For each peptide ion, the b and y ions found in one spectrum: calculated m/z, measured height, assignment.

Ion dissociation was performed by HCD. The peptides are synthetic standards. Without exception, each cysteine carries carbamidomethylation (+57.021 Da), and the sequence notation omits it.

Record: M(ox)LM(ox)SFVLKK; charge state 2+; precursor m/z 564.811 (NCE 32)
147.1128	68	y1+
261.1267	47	b2+
275.2078	49	y2+
388.2918	34	y3+
408.1621	24	b3+
434.7517	18	y7++
487.3603	17	y4+
491.2937	13	y8++
634.4286	11	y5+
642.2626	10	b5+
721.4607	74	y6+
741.3310	16	b6+
868.4961	100	y7+
981.5801	19	y8+

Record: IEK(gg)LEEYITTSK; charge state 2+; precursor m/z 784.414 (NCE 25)
147.1128	4	y1+
234.1448	8	y2+
243.1339	8	b2+
335.1925	12	y3+
436.2402	24	y4+
485.2718	41	b3+
549.3243	10	y5+
598.3559	22	b4+
663.3510	100	y10++
712.3876	13	y6+
727.3985	25	b5+
727.8723	42	y11++
841.4302	20	y7+
856.4411	5	b6+
970.4728	61	y8+
1019.5044	7	b7+
1083.5569	68	y9+
1132.5885	19	b8+
1233.6361	6	b9+
1325.6947	21	y10+
1334.6838	5	b10+
1421.7158	4	b11+

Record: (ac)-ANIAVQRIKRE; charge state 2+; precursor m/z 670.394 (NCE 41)
228.0979	100	b2+
304.1616	10	y2+
341.1819	57	b3+
351.2245	1	y5++
398.2272	2	b7++
412.2191	26	b4+
432.2565	7	y3+
464.7880	2	y7++
500.3065	3	y8++
511.2875	3	b5+
545.3406	9	y4+
556.8486	3	y9++
596.8673	6	b10++
613.8701	2	y10++
701.4417	1	y5+
795.4471	11	b7+
829.5002	1	y6+
908.5312	1	b8+
928.5687	1	y7+
999.6058	2	y8+
1036.6262	8	b9+

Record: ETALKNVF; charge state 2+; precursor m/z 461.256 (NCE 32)
166.0863	100	y1+
231.0975	5	b2+
265.1547	8	y2+
302.1347	5	b3+
507.2926	19	y4+
620.3766	11	y5+
657.3566	8	b6+
691.4138	9	y6+
756.4250	4	b7+

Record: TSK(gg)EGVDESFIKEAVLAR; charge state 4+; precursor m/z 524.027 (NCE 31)
175.1190	8	y1+
180.1237	2	y3++
189.0870	14	b2+
229.6579	3	y4++
246.1561	11	y2+
359.2401	27	y3+
393.7452	15	y7++
416.1958	3	b7++
431.2249	3	b3+
450.2873	13	y8++
458.3085	14	y4+
523.8215	24	y9++
529.3456	20	y5+
560.2675	5	b4+
567.3375	51	y10++
617.2889	10	b5+
631.8588	29	y11++
635.6741	15	y16+++
658.3882	33	y6+
664.6848	6	y17+++
689.3723	100	y12++
716.3574	7	b6+
738.9065	4	y13++
767.4172	27	y14++
782.8781	3	b13++
786.4832	31	y7+
818.3967	4	b14++
831.3843	4	b7+
831.9385	14	y15++
899.5673	9	y8+

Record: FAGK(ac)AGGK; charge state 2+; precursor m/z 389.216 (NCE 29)
147.1128	53	y1+
204.1343	4	y2+
219.1128	19	b2+
261.1557	27	y3+
315.6821	3	y7++
332.1928	35	y4+
502.2984	8	y5+
559.3198	100	y6+
630.3569	78	y7+